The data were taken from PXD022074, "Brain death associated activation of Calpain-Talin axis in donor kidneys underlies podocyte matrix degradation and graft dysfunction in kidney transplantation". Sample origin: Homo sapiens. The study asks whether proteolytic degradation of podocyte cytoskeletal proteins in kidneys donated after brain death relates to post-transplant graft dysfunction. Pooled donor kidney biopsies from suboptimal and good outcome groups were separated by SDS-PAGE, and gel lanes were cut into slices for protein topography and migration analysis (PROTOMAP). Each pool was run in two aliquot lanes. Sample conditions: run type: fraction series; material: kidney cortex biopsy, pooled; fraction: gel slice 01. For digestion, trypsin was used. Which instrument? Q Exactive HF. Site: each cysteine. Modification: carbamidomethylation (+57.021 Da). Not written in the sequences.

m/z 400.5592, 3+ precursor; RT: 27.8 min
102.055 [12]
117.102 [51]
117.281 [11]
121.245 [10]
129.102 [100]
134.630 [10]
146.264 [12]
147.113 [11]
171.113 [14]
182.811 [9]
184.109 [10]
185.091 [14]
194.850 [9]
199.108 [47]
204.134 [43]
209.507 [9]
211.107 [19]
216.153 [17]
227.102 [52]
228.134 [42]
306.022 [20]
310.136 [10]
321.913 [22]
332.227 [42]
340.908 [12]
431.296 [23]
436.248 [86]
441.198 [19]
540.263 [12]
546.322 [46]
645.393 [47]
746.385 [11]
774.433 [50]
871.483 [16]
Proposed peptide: VQTPEVDVKGK
Estimated probability: 0.99
Modifications: none
Calculated monoisotopic mass: 1198.6558 Da
Error: +0.0 ppm
Protein match: Neuroblast differentiation-associated protein AHNAK (AHNAK, Q09666)
Location: 3364-3374
Neutral mass: 1198.656 Da
Fragment annotation:
129.102 → y1-H2O
436.248 → y8^2
227.102 → internal PE
774.433 → y7
645.393 → y6
199.108 → internal TP
546.322 → y5
204.134 → y2
228.134 → b2
332.227 → y3
431.296 → y4
211.107 → b2-NH3
441.198 → internal PEVD
216.153 → y4^2
871.483 → y8
171.113 → internal TP-CO
540.263 → internal PEVDV
102.055 → immonium E
147.113 → y1